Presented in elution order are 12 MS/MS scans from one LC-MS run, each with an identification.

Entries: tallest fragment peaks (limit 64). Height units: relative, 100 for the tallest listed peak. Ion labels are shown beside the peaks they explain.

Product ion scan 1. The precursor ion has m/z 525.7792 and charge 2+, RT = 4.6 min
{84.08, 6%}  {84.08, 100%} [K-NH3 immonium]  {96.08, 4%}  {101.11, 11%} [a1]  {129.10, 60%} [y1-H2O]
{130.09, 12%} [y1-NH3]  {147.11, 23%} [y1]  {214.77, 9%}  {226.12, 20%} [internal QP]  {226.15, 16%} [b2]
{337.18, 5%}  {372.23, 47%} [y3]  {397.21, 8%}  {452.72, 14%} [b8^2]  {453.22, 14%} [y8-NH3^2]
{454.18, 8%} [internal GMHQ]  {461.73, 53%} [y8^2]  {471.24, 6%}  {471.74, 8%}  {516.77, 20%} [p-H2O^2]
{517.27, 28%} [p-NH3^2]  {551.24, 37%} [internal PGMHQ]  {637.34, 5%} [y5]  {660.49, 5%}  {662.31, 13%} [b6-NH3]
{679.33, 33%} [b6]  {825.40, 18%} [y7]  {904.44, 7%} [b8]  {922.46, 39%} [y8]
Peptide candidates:
  KPGMHQPQK, firm
Chemical formula: C45H75N15O12S; Calculated monoisotopic mass: 1049.5440 Da; Mass error: -0.2 ppm

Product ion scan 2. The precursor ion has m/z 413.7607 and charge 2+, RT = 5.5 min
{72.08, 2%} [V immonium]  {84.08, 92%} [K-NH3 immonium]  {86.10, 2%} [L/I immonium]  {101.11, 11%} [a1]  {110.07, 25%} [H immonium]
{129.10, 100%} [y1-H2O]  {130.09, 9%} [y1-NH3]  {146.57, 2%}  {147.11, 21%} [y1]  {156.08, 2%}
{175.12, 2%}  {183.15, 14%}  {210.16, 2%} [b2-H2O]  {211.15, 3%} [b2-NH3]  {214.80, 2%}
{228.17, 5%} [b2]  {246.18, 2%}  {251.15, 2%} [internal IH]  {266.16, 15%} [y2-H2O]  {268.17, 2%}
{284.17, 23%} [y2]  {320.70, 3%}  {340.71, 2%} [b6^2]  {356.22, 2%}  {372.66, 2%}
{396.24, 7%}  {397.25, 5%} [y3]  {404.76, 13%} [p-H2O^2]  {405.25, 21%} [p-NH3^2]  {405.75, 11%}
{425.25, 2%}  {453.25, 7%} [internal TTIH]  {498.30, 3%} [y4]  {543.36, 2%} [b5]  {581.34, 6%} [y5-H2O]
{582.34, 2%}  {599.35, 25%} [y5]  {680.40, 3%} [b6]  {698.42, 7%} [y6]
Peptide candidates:
  KVTTIHK, firm
Chemical formula: C37H67N11O10; Calculated monoisotopic mass: 825.5072 Da; Mass error: -0.5 ppm

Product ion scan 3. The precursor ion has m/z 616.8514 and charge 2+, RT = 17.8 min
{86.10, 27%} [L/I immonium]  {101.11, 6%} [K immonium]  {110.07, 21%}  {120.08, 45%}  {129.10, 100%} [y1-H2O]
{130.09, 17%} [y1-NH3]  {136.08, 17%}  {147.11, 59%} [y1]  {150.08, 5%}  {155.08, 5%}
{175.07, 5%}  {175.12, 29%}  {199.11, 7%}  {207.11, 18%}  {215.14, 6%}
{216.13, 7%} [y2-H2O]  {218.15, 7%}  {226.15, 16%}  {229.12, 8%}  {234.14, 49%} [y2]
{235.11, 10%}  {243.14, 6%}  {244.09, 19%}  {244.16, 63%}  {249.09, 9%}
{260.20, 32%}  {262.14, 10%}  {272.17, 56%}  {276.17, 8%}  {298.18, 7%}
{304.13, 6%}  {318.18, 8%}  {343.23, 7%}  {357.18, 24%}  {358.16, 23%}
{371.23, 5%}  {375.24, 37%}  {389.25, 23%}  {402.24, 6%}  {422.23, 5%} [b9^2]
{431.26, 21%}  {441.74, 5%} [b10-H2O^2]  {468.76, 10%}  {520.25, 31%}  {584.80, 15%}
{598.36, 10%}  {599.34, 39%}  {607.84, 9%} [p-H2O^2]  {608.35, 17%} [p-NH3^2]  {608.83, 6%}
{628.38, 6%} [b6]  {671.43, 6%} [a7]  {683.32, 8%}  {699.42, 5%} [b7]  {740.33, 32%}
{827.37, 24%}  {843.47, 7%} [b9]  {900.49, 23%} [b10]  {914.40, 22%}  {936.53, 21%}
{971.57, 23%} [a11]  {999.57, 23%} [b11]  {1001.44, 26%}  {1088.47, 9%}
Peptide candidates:
  RLASTVAGSGVSK, firm
Chemical formula: C51H93N17O18; Calculated monoisotopic mass: 1231.6884 Da; Mass error: -0.2 ppm

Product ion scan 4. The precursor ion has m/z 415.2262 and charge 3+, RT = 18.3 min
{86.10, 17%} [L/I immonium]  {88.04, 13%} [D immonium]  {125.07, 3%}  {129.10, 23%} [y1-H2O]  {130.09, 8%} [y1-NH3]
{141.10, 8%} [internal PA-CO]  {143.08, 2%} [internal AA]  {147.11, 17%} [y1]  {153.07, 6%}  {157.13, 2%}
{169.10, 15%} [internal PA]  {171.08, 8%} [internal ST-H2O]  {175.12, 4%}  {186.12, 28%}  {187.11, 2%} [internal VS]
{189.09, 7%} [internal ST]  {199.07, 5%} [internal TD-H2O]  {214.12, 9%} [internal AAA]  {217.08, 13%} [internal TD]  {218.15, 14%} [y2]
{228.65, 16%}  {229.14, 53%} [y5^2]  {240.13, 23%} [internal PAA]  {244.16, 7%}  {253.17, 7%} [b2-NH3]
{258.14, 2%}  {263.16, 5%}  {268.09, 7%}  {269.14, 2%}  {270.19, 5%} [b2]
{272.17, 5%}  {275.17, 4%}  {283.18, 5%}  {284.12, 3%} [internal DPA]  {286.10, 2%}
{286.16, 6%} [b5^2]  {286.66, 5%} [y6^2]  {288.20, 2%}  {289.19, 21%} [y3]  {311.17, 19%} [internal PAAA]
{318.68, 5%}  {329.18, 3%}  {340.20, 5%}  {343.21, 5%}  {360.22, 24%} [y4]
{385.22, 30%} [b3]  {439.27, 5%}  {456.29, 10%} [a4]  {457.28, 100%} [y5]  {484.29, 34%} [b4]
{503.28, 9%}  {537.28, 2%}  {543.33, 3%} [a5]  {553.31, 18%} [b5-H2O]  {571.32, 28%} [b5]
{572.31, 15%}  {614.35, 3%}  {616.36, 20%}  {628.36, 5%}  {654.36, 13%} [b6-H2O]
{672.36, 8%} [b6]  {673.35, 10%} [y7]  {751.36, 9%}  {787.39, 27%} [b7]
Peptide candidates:
  IRDVSTDPAAAK, firm
Chemical formula: C52H90N16O19; Calculated monoisotopic mass: 1242.6568 Da; Mass error: -0.0 ppm

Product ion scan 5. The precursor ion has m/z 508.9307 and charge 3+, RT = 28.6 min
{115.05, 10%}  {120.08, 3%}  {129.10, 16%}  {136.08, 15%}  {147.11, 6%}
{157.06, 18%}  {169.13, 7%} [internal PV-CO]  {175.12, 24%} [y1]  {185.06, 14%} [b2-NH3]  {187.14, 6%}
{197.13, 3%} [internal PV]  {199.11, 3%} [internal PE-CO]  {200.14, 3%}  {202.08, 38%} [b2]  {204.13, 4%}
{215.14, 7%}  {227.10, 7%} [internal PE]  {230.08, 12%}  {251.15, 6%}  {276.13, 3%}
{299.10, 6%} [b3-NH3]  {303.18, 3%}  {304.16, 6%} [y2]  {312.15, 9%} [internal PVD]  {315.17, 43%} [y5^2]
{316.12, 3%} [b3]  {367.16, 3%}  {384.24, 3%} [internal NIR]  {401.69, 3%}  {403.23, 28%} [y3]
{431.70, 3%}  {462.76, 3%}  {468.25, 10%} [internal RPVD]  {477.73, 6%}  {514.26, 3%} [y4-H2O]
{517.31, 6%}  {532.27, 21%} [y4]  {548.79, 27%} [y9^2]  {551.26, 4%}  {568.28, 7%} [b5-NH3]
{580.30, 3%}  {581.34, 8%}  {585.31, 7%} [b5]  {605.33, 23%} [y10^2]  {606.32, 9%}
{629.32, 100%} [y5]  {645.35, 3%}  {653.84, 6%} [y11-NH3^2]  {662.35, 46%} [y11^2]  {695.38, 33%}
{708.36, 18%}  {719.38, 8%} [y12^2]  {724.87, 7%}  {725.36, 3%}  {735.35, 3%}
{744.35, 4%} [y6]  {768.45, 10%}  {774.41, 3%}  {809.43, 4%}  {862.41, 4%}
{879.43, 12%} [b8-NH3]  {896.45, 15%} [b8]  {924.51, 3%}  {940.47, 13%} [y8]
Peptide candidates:
  SNNIRPVDPEVER, firm
Chemical formula: C63H105N21O23; Calculated monoisotopic mass: 1523.7692 Da; Mass error: +0.7 ppm

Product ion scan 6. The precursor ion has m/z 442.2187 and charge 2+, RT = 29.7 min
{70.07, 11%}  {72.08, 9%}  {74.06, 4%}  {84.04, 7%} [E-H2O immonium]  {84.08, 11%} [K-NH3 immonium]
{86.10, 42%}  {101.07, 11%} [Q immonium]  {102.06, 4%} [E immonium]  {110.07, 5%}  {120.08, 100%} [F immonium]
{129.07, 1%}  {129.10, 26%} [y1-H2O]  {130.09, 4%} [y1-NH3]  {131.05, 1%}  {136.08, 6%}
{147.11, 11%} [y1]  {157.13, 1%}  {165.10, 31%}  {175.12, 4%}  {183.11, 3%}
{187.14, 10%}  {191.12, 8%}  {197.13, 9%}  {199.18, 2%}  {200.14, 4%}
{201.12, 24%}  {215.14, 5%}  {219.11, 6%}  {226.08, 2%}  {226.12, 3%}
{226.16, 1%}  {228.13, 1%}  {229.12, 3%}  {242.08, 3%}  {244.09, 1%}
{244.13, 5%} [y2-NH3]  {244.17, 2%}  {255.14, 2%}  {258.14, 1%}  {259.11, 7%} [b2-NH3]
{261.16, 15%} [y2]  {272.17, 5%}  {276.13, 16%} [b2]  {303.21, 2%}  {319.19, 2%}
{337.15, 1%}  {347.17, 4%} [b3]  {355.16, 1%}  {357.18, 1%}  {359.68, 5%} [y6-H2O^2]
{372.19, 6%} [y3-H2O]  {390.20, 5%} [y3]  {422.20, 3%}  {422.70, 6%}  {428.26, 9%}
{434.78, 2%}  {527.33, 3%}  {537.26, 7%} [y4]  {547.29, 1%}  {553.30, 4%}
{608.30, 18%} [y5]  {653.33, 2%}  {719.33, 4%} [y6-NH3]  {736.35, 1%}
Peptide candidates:
  FQAFENK, firm
Chemical formula: C41H58N10O12; Calculated monoisotopic mass: 882.4236 Da; Mass error: -0.8 ppm

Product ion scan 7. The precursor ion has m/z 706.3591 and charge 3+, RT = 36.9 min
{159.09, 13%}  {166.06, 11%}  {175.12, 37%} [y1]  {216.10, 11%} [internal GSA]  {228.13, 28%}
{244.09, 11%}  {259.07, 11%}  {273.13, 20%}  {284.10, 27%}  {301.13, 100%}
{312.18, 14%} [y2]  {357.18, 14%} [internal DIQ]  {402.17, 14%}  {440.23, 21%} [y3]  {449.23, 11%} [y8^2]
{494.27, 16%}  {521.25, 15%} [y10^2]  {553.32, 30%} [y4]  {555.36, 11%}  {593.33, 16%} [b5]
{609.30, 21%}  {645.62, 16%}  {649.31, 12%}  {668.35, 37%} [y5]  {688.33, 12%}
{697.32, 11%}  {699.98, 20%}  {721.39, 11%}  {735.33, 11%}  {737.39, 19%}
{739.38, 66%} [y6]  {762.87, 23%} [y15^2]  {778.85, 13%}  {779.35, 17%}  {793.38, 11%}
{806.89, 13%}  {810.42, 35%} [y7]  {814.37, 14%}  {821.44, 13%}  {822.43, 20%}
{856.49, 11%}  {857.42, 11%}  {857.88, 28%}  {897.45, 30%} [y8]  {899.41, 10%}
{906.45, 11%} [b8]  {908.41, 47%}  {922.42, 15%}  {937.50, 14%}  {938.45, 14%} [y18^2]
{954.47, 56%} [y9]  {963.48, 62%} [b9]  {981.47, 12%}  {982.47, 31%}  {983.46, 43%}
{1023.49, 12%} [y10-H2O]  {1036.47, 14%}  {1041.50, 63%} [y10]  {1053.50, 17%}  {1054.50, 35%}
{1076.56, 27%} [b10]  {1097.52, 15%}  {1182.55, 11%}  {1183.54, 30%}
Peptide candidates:
  KLYTSPSEGLSGSAADIQHR, firm
Chemical formula: C90H145N27O32; Calculated monoisotopic mass: 2116.0549 Da; Mass error: +0.3 ppm
Probable co-eluting peptide: YHTSASGDEAC(+57.02)SLKDYVGR [z=3] - b2 (301.13) | b3 (402.17) | y4 (494.27) | y5 (609.30) | y6 (737.39) | y8 (937.50)

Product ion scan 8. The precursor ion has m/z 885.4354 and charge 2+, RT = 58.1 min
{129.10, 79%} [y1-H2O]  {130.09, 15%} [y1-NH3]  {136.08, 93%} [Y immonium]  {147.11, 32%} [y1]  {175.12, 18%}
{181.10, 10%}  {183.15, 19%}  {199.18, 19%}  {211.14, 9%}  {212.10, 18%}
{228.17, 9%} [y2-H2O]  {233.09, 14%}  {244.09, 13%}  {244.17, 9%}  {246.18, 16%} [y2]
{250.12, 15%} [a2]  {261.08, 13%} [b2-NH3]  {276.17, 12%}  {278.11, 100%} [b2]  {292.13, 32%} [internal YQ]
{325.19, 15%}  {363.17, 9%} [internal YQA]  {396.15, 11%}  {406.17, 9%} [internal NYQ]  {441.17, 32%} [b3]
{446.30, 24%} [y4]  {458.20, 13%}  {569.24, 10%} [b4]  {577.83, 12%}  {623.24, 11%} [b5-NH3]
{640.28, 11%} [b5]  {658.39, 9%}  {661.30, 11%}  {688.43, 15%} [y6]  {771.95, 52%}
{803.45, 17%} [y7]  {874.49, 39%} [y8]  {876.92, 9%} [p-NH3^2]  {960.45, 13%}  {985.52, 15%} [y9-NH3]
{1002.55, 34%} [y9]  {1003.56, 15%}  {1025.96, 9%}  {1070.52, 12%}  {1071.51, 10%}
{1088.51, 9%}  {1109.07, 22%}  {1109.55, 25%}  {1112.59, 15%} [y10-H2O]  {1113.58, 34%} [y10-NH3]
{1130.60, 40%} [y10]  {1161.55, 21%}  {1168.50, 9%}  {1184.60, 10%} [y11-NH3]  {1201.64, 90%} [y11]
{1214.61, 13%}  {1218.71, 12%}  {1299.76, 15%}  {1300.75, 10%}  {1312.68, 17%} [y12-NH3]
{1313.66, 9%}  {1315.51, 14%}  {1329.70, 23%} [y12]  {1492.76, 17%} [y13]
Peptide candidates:
  YNYQAQQADELSLVK, firm
Chemical formula: C78H120N20O27; Calculated monoisotopic mass: 1768.8632 Da; Mass error: -3.9 ppm

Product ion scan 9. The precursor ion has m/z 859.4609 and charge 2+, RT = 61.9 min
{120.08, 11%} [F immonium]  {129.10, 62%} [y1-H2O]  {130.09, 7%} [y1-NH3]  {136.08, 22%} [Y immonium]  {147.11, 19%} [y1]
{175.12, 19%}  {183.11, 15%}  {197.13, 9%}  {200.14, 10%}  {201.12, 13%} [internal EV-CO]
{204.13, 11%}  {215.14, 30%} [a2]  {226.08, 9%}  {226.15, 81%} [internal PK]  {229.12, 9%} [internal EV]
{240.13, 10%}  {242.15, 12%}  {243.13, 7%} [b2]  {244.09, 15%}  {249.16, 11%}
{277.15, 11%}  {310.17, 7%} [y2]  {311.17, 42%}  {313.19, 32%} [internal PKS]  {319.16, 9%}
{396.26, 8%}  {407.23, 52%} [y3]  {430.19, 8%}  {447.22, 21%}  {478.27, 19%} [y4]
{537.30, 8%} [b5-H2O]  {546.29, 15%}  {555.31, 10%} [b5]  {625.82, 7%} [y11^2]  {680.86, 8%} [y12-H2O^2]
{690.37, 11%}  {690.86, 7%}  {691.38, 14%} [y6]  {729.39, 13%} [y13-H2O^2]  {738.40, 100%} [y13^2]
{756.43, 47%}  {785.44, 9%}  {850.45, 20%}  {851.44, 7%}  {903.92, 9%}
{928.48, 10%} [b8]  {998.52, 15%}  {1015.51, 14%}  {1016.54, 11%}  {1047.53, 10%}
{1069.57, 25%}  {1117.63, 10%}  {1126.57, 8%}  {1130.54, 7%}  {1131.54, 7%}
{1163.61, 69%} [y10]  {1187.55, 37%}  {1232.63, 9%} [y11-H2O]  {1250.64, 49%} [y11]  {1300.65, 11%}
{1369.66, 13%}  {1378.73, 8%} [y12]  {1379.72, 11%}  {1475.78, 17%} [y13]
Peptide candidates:
  EIPKSPFEVNVAPYK, firm
Chemical formula: C81H124N18O23; Calculated monoisotopic mass: 1716.9087 Da; Mass error: -0.8 ppm

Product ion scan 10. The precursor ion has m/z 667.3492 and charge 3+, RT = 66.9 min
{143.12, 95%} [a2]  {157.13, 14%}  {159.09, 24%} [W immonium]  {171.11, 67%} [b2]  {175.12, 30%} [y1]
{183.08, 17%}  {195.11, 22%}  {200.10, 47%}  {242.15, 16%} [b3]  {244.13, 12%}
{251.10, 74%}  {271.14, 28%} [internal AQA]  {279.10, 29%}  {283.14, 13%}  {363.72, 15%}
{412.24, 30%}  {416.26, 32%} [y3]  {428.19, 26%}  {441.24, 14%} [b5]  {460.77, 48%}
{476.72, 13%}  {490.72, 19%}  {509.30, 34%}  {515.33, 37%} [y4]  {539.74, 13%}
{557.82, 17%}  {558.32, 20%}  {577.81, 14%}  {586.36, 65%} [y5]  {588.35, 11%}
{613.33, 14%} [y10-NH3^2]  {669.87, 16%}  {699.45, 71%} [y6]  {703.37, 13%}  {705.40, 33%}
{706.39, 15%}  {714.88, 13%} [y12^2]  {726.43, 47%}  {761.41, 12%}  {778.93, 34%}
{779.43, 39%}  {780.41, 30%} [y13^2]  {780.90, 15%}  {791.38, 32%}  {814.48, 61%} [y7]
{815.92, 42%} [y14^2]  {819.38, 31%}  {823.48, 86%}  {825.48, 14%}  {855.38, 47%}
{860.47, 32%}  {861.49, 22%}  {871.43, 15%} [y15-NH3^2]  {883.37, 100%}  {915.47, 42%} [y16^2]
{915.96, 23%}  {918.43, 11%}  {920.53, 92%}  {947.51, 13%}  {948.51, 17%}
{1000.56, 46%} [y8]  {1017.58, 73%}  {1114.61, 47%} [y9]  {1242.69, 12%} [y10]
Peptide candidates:
  AVAQAMADKNWDLAVQLR, firm
Chemical formula: C87H142N26O26S; Calculated monoisotopic mass: 1999.0309 Da; Mass error: -2.6 ppm
Probable co-eluting peptide: M(+15.99)FGRDPYPPPPPPPFLR [z=3] - y6 (726.43) | y7 (823.48) | b7 (883.37) | y8 (920.53) | y9 (1017.58)

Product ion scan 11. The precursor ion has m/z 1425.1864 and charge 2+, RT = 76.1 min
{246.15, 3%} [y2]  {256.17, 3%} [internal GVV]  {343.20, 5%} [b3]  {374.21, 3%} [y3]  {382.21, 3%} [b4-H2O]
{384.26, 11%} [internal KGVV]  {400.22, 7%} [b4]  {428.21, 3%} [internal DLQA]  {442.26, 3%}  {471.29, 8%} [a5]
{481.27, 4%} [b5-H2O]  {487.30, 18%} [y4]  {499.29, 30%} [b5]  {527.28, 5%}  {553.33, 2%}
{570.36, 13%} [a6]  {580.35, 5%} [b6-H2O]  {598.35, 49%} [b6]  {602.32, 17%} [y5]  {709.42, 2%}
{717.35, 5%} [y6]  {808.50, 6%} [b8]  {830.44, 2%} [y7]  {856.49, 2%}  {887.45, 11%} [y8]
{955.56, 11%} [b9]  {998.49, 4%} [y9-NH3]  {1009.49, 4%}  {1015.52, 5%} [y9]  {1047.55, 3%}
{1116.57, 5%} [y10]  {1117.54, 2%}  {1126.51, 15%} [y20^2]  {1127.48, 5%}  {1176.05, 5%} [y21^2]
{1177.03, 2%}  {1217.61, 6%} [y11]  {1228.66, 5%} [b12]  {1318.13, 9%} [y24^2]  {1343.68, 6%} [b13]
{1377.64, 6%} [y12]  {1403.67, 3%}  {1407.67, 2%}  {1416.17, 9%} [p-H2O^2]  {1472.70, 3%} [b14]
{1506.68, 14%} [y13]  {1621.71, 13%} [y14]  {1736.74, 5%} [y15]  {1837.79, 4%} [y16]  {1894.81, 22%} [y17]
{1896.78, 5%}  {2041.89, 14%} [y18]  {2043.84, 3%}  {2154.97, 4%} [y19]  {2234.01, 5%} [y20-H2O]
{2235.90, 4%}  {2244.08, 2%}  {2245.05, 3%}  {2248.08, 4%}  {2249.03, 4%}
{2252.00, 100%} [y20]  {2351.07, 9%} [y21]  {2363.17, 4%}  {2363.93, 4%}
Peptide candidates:
  VDKGVVPLFGTDDEC(+57.02)TTQGLDDLQAR, firm
Chemical formula: C120H193N33O45S; Calculated monoisotopic mass: 2848.3549 Da; Mass error: +1.2 ppm

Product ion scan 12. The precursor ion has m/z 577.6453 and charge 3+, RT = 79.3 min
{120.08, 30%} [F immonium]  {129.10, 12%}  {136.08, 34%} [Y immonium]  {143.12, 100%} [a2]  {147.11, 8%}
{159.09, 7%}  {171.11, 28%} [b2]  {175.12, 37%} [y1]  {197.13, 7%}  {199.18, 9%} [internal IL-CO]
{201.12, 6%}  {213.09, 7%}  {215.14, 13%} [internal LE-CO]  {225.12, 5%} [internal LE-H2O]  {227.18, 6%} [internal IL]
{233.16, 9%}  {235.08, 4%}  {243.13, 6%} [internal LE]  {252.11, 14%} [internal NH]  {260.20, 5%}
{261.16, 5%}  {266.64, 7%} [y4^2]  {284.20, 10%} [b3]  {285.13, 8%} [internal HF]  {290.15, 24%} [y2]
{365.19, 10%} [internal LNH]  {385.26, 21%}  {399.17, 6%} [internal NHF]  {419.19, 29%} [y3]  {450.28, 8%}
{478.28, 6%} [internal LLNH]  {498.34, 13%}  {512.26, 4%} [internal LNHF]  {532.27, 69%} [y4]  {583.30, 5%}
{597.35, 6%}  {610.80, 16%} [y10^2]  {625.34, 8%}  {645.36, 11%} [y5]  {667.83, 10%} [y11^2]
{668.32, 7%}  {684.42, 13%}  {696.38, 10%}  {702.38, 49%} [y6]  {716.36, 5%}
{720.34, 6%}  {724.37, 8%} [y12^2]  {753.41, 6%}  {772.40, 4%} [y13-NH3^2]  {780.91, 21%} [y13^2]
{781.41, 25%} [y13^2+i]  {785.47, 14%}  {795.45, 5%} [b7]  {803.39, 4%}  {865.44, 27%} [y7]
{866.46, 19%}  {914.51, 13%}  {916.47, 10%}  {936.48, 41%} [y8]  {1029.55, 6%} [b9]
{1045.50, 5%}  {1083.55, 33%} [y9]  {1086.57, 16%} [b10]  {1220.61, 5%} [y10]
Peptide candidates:
  GILLNHFAYGILEDR, firm
Chemical formula: C80H123N21O22; Calculated monoisotopic mass: 1729.9152 Da; Mass error: -0.6 ppm

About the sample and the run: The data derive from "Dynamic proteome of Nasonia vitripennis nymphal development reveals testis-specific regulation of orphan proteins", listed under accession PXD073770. The analysed material came from Nasonia vitripennis. Cleavage enzyme: trypsin. Acquisition instrument: Q Exactive HF.